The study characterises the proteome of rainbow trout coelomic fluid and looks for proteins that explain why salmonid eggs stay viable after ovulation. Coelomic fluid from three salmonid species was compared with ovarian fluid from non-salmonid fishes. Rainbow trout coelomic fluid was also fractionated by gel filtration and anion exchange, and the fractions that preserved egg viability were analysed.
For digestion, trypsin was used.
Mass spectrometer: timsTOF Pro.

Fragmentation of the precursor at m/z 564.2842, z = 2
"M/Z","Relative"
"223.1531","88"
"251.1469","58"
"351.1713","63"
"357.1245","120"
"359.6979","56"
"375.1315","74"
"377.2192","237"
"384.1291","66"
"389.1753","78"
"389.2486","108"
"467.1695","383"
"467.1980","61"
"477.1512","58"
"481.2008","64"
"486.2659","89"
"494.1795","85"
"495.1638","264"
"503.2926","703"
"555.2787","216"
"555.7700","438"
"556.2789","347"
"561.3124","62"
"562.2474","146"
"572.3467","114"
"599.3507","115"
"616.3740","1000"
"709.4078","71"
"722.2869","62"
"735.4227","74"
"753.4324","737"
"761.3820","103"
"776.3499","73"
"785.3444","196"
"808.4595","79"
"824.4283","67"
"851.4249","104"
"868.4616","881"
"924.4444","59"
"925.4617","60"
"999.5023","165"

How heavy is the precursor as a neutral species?
1126.554 Da, the result of (m/z minus 1.00728) times 2.

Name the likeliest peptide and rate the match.
QMDHLNTLR
Probability correct: 0.99

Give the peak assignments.
389.2486 -> y3, 503.2926 -> y4, 616.3740 -> y5, 753.4324 -> y6, 377.2192 -> y6^2, 868.4616 -> y7, 999.5023 -> y8, 375.1315 -> b3, 486.2659 -> y4-NH3, 599.3507 -> y5-NH3, 735.4227 -> y6-H2O, 851.4249 -> y7-NH3, 357.1245 -> b3-H2O, 494.1795 -> b4-H2O, 495.1638 -> b4-NH3, 722.2869 -> b6-NH3, 555.2787 -> parent-H2O^2, 555.7700 -> parent-NH3^2, 223.1531 -> internal HL-CO, 251.1469 -> internal HL, 384.1291 -> internal MDH

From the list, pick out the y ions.
y3, y4, y5, y6, y7 and y8.

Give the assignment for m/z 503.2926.
The peak at m/z 503.2926 is the ion y4, which here means the last 4 residues (NTLR), charge 1+.

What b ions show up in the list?
b3.

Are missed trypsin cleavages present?
No missed cleavages.